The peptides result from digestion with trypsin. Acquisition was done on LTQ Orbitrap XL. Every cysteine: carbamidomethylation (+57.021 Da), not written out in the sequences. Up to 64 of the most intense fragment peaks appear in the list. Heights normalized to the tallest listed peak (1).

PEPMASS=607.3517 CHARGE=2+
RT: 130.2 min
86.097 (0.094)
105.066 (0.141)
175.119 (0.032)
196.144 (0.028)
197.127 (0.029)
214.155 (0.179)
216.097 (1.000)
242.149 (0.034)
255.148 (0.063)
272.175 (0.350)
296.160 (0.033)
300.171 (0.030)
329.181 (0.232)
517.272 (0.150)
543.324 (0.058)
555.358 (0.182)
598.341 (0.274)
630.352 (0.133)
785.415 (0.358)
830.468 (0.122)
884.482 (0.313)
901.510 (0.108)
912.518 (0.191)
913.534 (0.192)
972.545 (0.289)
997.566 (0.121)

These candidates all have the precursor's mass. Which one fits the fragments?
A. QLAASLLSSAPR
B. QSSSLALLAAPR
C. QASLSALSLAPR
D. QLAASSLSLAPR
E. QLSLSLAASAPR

A

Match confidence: 90%
Peaks accounted for: 272.175 (y2), 884.482 (y9-NH3), 972.545 (y10), 598.341 (parent-H2O++), 214.155 (a2), 517.272 (y5), 630.352 (y6), 830.468 (y8), 901.510 (y9), 86.097 (immonium L/I), 255.148 (y2-NH3), 543.324 (y11++), 242.149 (b2), 296.160 (b3-NH3), 175.119 (y1)